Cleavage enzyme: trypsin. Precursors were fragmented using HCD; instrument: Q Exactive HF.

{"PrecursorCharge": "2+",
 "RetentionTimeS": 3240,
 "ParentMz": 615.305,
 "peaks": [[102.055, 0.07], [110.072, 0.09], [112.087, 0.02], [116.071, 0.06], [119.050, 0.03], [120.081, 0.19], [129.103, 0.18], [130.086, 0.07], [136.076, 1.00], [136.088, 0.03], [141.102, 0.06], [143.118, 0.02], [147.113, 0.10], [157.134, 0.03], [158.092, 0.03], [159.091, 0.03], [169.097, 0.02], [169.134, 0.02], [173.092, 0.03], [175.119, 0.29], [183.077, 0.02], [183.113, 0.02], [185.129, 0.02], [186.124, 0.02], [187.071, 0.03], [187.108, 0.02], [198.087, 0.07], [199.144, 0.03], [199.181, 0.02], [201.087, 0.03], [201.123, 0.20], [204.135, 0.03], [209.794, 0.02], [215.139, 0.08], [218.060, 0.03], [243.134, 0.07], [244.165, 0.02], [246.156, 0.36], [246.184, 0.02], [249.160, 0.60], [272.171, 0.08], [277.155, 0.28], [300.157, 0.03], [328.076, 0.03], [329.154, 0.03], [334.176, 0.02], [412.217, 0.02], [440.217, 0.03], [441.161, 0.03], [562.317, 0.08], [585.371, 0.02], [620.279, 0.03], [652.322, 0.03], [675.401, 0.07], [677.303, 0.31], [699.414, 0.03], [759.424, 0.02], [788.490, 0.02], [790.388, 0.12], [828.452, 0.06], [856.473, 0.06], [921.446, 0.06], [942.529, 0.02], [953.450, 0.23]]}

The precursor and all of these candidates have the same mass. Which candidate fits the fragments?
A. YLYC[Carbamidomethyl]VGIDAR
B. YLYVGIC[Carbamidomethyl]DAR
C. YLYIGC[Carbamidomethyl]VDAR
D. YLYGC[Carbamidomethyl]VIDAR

Pick C, YLYIGC[Carbamidomethyl]VDAR. In terms of matched b and y ions, the counts are 6 for A, 6 for B, 8 for C and 6 for D.

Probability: 99%
Annotation:
136.076 → imm(Y)
249.160 → a2
246.156 → y2
677.303 → y6
175.119 → y1
277.155 → b2
953.450 → y8
790.388 → y7
620.279 → y5
158.092 → y1-NH3
440.217 → b3
218.060 → int GC[Carbamidomethyl]
187.071 → int DA
334.176 → int YIG
112.087 → imm(R-NH3)